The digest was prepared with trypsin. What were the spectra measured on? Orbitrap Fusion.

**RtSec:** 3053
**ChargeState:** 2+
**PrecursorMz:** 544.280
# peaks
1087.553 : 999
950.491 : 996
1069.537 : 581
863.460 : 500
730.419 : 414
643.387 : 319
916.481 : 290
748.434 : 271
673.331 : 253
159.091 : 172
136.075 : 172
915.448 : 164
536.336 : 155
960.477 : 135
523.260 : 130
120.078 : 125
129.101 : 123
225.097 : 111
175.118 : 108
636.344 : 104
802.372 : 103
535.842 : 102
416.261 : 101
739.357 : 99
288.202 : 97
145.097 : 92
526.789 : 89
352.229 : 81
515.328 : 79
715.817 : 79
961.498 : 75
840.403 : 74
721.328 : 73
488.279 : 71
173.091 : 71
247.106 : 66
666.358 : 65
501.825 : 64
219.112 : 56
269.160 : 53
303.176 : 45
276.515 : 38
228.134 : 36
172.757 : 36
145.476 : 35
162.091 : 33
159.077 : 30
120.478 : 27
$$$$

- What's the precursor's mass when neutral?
  The neutral mass is 1086.545 Da, from (m/z − 1.00728) × 2.

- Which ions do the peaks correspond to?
  - 175.118: y1
- 225.097: b2
- 288.202: y2
- 488.279: y4
- 730.419: y6-H2O
- 748.434: y6
- 863.460: y7
- 950.491: y8
- 1087.553: precursor

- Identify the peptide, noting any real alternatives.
  HSDFLAELR, probability 99%